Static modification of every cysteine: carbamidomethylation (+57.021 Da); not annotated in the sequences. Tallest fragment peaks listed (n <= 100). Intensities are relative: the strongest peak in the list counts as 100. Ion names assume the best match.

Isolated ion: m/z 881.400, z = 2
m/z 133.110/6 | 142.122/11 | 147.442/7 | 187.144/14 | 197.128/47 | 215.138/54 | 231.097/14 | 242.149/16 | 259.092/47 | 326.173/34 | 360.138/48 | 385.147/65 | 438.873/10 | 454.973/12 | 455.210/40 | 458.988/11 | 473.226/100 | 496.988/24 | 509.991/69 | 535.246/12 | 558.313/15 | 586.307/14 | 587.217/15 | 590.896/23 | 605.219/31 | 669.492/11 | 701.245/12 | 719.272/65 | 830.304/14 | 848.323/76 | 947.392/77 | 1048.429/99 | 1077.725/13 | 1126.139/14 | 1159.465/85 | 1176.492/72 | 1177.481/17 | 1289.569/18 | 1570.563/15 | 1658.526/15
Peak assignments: 187.144 (a2); 197.128 (b2-H2O); 215.138 (b2); 231.097 (internal TE); 242.149 (internal LQ); 259.092 (internal EE); 326.173 (b3-H2O); 360.138 (internal TEE); 385.147 (y3); 455.210 (b4-H2O); 473.226 (b4); 558.313 (a5); 586.307 (b5); 587.217 (y5-H2O); 719.272 (y6); 830.304 (y7-H2O); 848.323 (y7); 947.392 (y8); 1048.429 (y9); 1159.465 (y10-NH3); 1176.492 (y10); 1289.569 (y11)
Sequence: LTEELQTVENGYHDN, probability 99%
Mods: none
Calculated monoisotopic mass: 1760.7853 Da
Intensity explained: 77%
Residues the ladder does not order: L1-T2, N10-Y12, H13-N15

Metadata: Organism: Homo sapiens. Fragmentation = HCD.